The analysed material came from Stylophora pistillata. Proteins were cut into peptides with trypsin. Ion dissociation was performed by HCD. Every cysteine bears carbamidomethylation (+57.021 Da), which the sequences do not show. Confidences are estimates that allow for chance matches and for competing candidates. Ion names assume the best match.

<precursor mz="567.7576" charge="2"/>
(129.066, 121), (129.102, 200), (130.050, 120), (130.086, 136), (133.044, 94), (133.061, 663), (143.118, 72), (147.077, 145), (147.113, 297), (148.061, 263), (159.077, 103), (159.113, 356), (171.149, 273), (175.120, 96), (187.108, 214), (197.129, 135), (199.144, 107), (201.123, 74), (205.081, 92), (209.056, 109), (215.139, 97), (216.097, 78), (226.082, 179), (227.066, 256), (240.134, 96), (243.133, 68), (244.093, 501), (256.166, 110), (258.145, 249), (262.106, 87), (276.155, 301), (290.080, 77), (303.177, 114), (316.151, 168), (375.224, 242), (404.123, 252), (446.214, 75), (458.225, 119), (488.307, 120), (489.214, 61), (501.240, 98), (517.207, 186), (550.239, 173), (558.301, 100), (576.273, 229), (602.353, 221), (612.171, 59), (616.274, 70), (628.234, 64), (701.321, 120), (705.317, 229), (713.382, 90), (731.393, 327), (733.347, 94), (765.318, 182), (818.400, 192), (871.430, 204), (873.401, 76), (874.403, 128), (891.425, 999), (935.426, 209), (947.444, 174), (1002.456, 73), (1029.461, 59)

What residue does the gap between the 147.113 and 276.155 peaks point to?
Observed difference: 129.042. Matching residue: glutamate (E). Residue mass: 129.043.

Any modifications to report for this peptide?
No, nothing to report.

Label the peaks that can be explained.
y1-H2O 129.102
y1-NH3 130.086
immonium C(cam) 133.044
y1 147.113
a2 216.097
b2-H2O 226.082
b2-NH3 227.066
b2 244.093
y2-H2O 258.145
y2 276.155
int(CE) 290.080
y3 375.224
b3 404.123
y7 2+ 446.214
y4 488.307
y8-H2O 2+ 501.240
int(CENL) 517.207
y5 602.353
y6-H2O 713.382
y6 731.393
y7-NH3 874.403
y7 891.425
y8-NH3 1002.456

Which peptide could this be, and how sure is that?
DQCENLVEK
Confidence: near certain, 99%